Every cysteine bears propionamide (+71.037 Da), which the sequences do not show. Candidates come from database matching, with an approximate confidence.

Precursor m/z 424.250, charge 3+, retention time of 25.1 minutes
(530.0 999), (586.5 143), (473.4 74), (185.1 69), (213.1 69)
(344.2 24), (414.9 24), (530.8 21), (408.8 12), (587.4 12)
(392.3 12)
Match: VLIEESRPLSK, probability 0.99
Mods: none
Calculated mass: 1269.7293 Da
Cleavages seen: 4 of 10
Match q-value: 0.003
Precursor neutral mass: 1269.728 Da
Stretches of unproven order: S6-K11
Fragment annotation: 530.0 is y9^2 | 586.5 is y10^2 | 473.4 is y8^2 | 185.1 is a2 | 213.1 is b2 | 344.2 is y6^2

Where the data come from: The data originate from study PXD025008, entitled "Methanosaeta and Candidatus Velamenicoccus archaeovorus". Conditions of this sample: run type: fraction series; organism: Methanosaeta and Candidatus Velamenicoccus archaeovorus (enrichment culture); material: cells; medium: methanogenic medium with limonene as carbon source; fraction: gel slice 10. Digestion enzyme: trypsin. Spectra from LTQ Orbitrap Velos, fragmentation method CID. Low-resolution MS/MS; allow 0.5 m/z on fragment masses.